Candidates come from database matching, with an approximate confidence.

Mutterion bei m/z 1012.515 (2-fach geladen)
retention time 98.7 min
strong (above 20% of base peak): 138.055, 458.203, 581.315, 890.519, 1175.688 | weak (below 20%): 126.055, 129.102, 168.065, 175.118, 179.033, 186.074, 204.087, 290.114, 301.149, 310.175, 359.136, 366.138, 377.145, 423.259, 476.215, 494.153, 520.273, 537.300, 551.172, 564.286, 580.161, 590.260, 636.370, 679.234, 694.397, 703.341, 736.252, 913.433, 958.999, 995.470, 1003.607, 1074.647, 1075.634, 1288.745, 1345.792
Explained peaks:
  175.12 y1
  494.15 b4
  551.17 b5
  564.29 y5-NH3
  581.32 y5
  636.37 y12-NH3(2+)
  679.23 b6
  694.40 y6
  736.25 b7
  890.52 y8
  1003.61 y9
  1074.65 y10
  1175.69 y11
  1345.79 y13
Possible identities: {"VNC(+47.98)EGQGLTALPVIPAHTR": "85%"}
Mods: trioxidation on C3
Molecular formula: C85H142N26O29S
Theoretical neutral mass: 2023.0157 Da
Cleavages seen: 11 of 18
Protein: Platelet glycoprotein IX (Gp9, O88186)
Residues: 36-54
Protein's organism: Mus musculus
Precursor neutral mass: 2023.015 Da

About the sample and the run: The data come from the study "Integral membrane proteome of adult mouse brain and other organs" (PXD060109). The sample derives from Mus musculus. Conditions of this sample: genotype: wild type; material: spleen; extract: integral membrane fraction (carbonate-extracted); time: adult. Digestion of the proteins employed trypsin.